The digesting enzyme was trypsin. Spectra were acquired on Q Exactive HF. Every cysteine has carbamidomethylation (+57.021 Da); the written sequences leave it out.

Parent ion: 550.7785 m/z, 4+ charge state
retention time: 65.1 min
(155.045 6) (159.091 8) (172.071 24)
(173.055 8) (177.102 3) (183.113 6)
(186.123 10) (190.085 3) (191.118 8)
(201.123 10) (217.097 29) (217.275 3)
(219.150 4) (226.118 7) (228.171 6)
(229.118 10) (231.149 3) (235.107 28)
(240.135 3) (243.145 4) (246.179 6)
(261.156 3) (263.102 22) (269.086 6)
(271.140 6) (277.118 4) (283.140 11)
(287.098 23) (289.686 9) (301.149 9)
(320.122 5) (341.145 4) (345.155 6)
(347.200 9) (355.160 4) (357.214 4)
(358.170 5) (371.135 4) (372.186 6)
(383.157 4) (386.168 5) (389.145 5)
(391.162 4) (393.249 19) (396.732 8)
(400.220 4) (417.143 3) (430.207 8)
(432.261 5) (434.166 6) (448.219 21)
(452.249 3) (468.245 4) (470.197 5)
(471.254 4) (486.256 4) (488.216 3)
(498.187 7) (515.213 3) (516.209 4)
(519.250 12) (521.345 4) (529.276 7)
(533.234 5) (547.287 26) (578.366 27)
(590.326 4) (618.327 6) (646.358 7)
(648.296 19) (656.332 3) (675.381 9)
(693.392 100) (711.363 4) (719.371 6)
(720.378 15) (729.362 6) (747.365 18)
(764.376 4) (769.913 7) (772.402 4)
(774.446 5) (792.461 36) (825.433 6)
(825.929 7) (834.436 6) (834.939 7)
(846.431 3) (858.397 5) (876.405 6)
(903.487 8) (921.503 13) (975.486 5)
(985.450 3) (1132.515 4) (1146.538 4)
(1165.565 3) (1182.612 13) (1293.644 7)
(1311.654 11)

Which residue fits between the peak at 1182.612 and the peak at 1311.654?
Between the peaks lies a gap of 129.042, matching glutamate (E), for which the residue mass is 129.043.

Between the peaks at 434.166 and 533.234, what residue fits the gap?
The step is 99.068; valine (V) has residue mass 99.068 and matches it.

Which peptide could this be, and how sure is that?
FDGNVEVKEGGFEVN(deam)GKFVK
Match confidence: high, 99%

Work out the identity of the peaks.
246.18 y2, 393.25 y3, 521.35 y4, 578.37 y5, 289.69 y5(2+), 693.39 y6, 347.20 y6(2+), 792.46 y7, 396.73 y7(2+), 921.50 y8, 1182.61 y11, 1311.65 y12, 656.33 y12(2+), 720.38 y13(2+), 769.91 y14(2+), 834.44 y15(2+), 263.10 b2, 320.12 b3, 434.17 b4, 533.23 b5, 1132.52 b11, 228.17 y2-H2O, 903.49 y8-H2O, 452.25 y8-H2O(2+), 1293.64 y12-H2O, 825.43 y15-H2O(2+), 417.14 b4-NH3, 516.21 b5-NH3, 235.11 a2, 172.07 int. GN, 173.06 int. DG, 186.12 int. GK, 201.12 int. VE-CO, 229.12 int. VE, 271.14 int. GNV, 277.12 int. FE, 287.10 int. DGN, 301.15 int. N(deam)GK, 357.21 int. EVK, 372.19 int. KEGG, 386.17 int. DGNV, 391.16 int. EGGF, 400.22 int. VN(deam)GK, 432.26 int. GKFV, 448.22 int. N(deam)GKF, 486.26 int. EVKE, 825.93 y15-H2O(2+) M+1, 834.94 y15(2+) M+1

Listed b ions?
b2, b3, b4, b5 and b11.

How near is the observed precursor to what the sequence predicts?
The calculated value is m/z 550.7785, and the resulting error is 0.0 ppm.

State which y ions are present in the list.
y2, y3, y4, y5, y6, y7, y8, y11, y12, y13, y14 and y15.